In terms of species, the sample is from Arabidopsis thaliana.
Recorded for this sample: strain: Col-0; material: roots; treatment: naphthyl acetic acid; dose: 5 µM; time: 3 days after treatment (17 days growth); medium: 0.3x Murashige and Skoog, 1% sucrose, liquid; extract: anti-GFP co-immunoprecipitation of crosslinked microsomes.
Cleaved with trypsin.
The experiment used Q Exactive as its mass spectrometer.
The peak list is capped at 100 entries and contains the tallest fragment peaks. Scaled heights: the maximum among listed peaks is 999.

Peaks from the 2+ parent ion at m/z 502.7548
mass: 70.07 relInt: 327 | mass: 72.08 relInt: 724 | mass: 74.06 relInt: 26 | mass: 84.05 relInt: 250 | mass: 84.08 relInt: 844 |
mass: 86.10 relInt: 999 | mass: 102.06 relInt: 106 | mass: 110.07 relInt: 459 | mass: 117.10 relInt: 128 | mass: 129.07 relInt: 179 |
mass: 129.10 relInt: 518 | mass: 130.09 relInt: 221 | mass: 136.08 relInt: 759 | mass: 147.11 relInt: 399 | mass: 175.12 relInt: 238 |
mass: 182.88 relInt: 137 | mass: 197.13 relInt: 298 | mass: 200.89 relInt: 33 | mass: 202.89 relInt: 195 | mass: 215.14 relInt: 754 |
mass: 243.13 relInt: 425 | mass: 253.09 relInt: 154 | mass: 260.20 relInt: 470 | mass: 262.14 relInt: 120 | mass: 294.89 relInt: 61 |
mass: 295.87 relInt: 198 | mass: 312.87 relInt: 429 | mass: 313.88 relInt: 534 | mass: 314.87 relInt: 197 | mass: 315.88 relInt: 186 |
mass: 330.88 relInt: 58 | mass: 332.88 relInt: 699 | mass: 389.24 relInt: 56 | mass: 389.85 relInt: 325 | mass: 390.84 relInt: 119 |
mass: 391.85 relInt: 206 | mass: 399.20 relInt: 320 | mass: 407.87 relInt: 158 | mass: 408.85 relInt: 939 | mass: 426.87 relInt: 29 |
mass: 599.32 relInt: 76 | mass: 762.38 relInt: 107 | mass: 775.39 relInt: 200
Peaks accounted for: 72.08 imm. V, 74.06 imm. T, 84.05 imm. E-18, 84.08 imm. K-17, 86.10 imm. L/I, 102.06 a1, 110.07 imm. H, 129.10 y1-18, 130.09 y1-17, 136.08 imm. Y, 147.11 y1, 215.14 a2, 243.13 b2, 253.09 internal-HD, 262.14 y2, 399.20 y3, 599.32 y5, 762.38 y6
Possible peptides:
- EIYTVHDK, confident, 99%
Monoisotopic mass: 1003.4975 Da
Error: -2.4 ppm
Explained intensity: 53%
Cleavages seen: 5 of 7
Precursor neutral mass: 1003.495 Da